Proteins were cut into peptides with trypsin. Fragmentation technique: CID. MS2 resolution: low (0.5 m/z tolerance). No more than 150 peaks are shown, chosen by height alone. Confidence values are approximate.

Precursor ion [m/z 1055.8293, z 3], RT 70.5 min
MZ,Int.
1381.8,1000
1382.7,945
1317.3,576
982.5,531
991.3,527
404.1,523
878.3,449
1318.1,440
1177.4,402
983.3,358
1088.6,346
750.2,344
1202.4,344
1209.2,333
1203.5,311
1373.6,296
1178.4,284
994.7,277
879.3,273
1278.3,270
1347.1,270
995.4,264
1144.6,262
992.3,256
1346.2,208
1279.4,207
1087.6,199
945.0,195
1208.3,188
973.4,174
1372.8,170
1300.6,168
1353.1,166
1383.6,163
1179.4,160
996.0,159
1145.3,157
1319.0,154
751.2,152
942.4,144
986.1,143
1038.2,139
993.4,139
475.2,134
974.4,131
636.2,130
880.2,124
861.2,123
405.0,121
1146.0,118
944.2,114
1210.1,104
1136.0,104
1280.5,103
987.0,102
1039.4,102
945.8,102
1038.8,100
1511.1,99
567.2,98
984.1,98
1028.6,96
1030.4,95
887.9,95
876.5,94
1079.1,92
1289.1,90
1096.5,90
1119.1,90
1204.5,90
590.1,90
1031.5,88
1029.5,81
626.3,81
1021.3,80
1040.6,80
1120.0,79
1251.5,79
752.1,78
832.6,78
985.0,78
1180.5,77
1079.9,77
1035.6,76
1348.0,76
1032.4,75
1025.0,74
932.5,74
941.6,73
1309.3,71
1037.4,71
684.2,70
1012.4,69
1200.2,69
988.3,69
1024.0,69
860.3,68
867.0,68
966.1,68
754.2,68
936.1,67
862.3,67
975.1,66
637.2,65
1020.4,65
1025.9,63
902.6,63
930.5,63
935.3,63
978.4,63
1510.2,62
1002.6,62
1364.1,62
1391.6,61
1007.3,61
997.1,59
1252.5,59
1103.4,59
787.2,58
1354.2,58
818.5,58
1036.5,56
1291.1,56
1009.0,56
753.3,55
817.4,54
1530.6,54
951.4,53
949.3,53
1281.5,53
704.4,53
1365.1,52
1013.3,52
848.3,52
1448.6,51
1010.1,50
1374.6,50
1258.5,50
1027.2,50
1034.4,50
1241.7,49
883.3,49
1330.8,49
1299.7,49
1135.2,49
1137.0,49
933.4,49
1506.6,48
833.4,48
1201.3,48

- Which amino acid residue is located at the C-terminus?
  That is lysine (K).

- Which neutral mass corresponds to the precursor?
  3164.466 Da, where the mass equals 3 times (m/z − 1.00728).

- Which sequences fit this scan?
  VGNPAKPYFLDPDTGSDLTWLQC(cam)DAPC(cam)K
Chance of being right: 0.99
Next best: nothing close

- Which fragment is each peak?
  404.1 = y3; 405.0 = y3 iso1; 475.2 = y4; 567.2 = b6; 590.1 = y5; 750.2 = y6; 751.2 = y6 iso1; 861.2 = y7-NH3; 862.3 = y7-NH3 iso1; 876.5 = y15++; 878.3 = y7; 879.3 = y7 iso1; 887.9 = b17++; 973.4 = y17-H2O++ or y8-H2O; 982.5 = y17++; 986.1 = b19-H2O++; 991.3 = y8; 992.3 = y8 iso1; 995.4 = b19++; 1096.5 = y19++; 1144.6 = b21++; 1177.4 = y9; 1178.4 = y9 iso1; 1202.4 = b11; 1203.5 = b11 iso1; 1251.5 = y21++; 1346.2 = b24++; 1364.1 = y23++; 1381.8 = b25++; 1391.6 = y11; 1506.6 = y12

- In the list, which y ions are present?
  y3, y4, y5, y6, y7, y8, y9, y11, y12, y15, y17, y19, y21 and y23.

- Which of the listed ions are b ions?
  b6, b11, b17, b19, b21, b24 and b25.

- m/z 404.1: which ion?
  That's y3 at m/z 404.1, in other words the last 3 residues (PCK), charge 1+.